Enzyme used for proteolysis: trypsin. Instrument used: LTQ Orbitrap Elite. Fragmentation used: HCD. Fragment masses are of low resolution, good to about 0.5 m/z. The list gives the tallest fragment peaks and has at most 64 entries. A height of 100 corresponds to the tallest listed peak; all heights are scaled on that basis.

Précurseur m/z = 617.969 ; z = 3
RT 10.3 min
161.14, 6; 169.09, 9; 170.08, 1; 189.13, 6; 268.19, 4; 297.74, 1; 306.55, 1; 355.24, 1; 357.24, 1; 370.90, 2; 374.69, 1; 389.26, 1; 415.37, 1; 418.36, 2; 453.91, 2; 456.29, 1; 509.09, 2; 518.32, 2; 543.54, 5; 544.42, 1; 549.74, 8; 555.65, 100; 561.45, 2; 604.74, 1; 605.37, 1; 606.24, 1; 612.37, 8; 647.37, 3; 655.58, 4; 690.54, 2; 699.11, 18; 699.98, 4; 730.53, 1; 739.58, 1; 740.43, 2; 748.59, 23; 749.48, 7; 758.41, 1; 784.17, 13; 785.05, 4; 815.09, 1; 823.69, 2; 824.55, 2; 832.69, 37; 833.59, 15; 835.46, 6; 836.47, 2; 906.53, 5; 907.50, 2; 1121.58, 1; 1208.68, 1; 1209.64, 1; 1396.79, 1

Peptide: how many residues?
18 amino acid residues.

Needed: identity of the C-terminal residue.
Residue: lysine (K).

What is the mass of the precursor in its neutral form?
By the relation M = (m/z − 1.00728) × 3, M is 1850.885 Da.

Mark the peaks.
647.37: y(5) | 835.46: y(7) | 906.53: y(8) | 1121.58: y(10) | 655.58: y(12)++ | 699.11: y(13)++ | 748.59: y(14)++ | 784.17: y(15)++ | 832.69: y(16)++ | 555.65: y(16)+++ | 189.13: b(2) | 268.19: b(3)-H2O | 161.14: a(2) | 836.47: y(7) isotope | 907.50: y(8) isotope

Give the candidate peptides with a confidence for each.
STPAVSTSSQASTEENKK
Posterior probability: 99%

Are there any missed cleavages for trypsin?
Cleavage was missed after K17, for a total of 1.